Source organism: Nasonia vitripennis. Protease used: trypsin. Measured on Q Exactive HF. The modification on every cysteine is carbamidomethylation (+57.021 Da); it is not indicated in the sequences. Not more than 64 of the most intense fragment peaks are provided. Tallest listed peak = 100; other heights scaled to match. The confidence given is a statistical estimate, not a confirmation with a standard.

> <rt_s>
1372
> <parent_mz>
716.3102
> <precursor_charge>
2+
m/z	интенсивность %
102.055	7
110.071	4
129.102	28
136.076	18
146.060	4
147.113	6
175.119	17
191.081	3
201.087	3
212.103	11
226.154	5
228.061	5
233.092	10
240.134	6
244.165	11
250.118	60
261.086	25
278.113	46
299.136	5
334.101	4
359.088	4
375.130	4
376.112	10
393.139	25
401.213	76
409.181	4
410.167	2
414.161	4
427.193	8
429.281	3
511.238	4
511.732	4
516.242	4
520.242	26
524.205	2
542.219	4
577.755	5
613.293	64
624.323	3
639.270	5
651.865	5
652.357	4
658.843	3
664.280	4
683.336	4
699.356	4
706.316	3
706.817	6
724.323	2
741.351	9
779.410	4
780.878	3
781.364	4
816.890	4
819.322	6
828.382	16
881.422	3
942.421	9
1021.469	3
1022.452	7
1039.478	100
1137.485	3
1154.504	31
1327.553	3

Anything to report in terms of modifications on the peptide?
No, none to report.

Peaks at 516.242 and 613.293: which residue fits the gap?
Between the peaks lies a gap of 97.051, matching proline (P), for which the residue mass is 97.053.

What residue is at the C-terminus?
Arginine (R)

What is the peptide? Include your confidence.
1. NYDPNSQPDPER (near certain, 99%)

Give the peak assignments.
y1	175.119
y3	401.213
y4	516.242
y5	613.293
y6	741.351
y7	828.382
y8	942.421
y9	1039.478
y9²⁺	520.242
y10	1154.504
y10²⁺	577.755
b2	278.113
b3	393.139
b7	819.322
y6-NH3	724.323
y9-H2O	1021.469
y9-NH3	1022.452
y9-H2O²⁺	511.238
y9-NH3²⁺	511.732
y10-NH3	1137.485
b2-NH3	261.086
b3-H2O	375.130
b3-NH3	376.112
a2	250.118
internal-PN	212.103
internal-PNS	299.136
internal-DPNS	414.161
internal-PNSQ	427.193
internal-PNSQPD	639.270
imm(E)	102.055
imm(Y)	136.076

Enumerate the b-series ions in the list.
b2, b3 and b7.

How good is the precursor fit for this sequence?
Calculated m/z 716.3104 implies an error of -0.3 ppm.

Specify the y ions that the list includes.
y1, y3, y4, y5, y6, y7, y8, y9 and y10.